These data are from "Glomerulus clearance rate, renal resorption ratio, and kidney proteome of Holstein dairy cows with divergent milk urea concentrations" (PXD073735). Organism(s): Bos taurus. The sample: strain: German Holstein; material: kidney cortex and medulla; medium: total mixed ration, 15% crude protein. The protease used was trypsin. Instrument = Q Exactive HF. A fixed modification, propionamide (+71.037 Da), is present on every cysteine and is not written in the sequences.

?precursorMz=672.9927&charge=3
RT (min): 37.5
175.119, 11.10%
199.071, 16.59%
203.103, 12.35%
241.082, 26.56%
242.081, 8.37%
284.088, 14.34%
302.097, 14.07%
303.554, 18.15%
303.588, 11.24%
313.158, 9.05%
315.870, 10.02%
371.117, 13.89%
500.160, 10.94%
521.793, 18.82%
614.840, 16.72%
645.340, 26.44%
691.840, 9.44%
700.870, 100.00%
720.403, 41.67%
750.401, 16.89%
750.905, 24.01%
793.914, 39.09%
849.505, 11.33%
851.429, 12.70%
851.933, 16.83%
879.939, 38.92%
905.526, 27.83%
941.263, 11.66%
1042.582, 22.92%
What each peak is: y1 175.119; b2-H2O 241.082; int EGD-H2O 284.088; int EGD 302.097; b5-H2O 500.160; y9++ 521.793; y11++ 614.840; y13++ 700.870; y6 720.403; y14++ 750.401; y14++ isotope 750.905; y15++ 793.914; y16++ 851.429; y16++ isotope 851.933; y17++ 879.939; y8 905.526; y9 1042.582
Possible peptides:
1. [+42.0106]-SEGDSVGDSVHGKPSVVYR [99%]
PTMs: acetylation on the N-terminus; Chemical formula: C85H133N25O32; Mass error: +0.7 ppm; Intensity explained: 74%; Bonds covered: 10 of 18; Source protein: Protein RER1 (RER1, A5PJ65); Location: 2-20; Protein's organism: Bos taurus; Measured neutral mass: 2015.956 Da